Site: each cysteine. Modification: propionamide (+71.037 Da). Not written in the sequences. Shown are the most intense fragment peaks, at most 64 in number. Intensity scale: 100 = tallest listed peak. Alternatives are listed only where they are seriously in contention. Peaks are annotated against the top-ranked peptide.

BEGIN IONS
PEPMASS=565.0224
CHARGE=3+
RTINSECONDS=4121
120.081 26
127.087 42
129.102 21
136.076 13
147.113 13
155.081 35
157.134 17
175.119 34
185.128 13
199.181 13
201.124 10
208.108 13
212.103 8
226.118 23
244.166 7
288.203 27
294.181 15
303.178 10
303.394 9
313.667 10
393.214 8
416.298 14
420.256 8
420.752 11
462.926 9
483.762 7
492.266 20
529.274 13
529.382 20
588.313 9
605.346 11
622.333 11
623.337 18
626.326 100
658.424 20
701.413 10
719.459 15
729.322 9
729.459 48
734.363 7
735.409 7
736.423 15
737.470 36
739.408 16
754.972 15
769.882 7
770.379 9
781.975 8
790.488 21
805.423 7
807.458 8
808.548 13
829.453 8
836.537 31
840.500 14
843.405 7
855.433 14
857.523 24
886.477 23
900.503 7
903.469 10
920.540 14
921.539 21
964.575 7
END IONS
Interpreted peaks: y(1) 175.119; y(3) 416.298; y(4) 529.382; y(5) 658.424; y(6) 729.459; y(7) 857.523; y(13)(2+) 754.972; y(14)(2+) 790.488; b(2) 185.128; b(7) 737.470; b(8) 836.537; y(7)-17 840.500; y(7)-18(2+) 420.256; y(7)-17(2+) 420.752; y(14)-17(2+) 781.975; b(7)-18 719.459; a(2) 157.134
Peptide: LAVRPLSVQAEILKR
ID confidence: 99%
Elemental formula: C76H137N23O20 | Error: +2.6 ppm | Matched intensity: 33% | Cleavages seen: 9 of 14 | Protein's organism: Homo sapiens | Measured neutral mass: 1692.045 Da | Order not shown by the fragments: V3-S7, L13-K14

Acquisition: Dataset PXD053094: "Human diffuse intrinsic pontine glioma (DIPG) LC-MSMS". Sample organism: Homo sapiens. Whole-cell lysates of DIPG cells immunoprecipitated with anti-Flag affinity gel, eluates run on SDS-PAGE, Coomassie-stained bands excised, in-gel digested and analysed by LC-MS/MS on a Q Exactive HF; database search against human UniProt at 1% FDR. Sample conditions: material: anti-Flag immunoprecipitate from whole-cell lysate; extract: Flag affinity pull-down, SDS-PAGE gel bands. The proteins underwent trypsin digestion. Peptides were fragmented with HCD and the spectra were recorded on Q Exactive HF.